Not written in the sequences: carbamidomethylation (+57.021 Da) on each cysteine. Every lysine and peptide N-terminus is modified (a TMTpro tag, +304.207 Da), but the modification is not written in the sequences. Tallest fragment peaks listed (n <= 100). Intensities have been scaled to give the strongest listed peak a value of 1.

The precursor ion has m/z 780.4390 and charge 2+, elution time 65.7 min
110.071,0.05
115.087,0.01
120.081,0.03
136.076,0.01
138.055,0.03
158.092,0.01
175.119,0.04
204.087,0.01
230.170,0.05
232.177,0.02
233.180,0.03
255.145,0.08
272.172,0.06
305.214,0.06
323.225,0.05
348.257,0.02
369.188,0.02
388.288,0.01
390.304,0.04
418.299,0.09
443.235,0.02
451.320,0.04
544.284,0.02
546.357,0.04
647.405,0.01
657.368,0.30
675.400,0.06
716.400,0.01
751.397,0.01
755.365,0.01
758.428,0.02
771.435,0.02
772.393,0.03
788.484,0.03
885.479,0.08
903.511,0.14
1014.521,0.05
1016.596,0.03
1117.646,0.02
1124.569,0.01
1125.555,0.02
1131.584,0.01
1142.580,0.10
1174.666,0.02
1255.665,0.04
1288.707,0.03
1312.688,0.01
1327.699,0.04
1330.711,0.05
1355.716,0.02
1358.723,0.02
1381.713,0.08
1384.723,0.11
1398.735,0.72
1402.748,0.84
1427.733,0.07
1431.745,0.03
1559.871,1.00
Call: LQELDLTGNPR
Estimated probability: 99%
PTMs: only the fixed ones | Molecular formula: C61[13C]7H115N17[15N]2O22 | Mass error: -0.3 ppm | Intensity explained: 50% | Bond coverage: 10 of 10 | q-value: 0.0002 | Order not shown by the fragments: none
Annotation: 158.092 -> y1-NH3+, 175.119 -> y1+, 255.145 -> y2-NH3+, 272.172 -> y2+, 305.214 -> cleaved tag, 369.188 -> y3-NH3+, 390.304 -> a1+, 418.299 -> b1+, 443.235 -> y4+, 544.284 -> y5+, 546.357 -> b2+, 647.405 -> a3+, 657.368 -> y6+, 675.400 -> b3+, 755.365 -> y7-NH3+, 771.435 -> precursor-H2O++, 772.393 -> y7+, 788.484 -> b4+, 885.479 -> y8+, 903.511 -> b5+, 1014.521 -> y9+, 1016.596 -> b6+, 1117.646 -> b7+, 1124.569 -> y10-H2O+, 1125.555 -> y10-NH3+, 1142.580 -> y10+, 1174.666 -> b8+, 1288.707 -> b9+, 1559.871 -> precursor+

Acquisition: Sample organism: Rattus norvegicus. The sample: material: hippocampus; time: aged (70 weeks old at start); tmt mix: ethanol gavage and water gavage rats; fraction: 1. The proteins had been digested by trypsin. These spectra were measured on Q Exactive HF.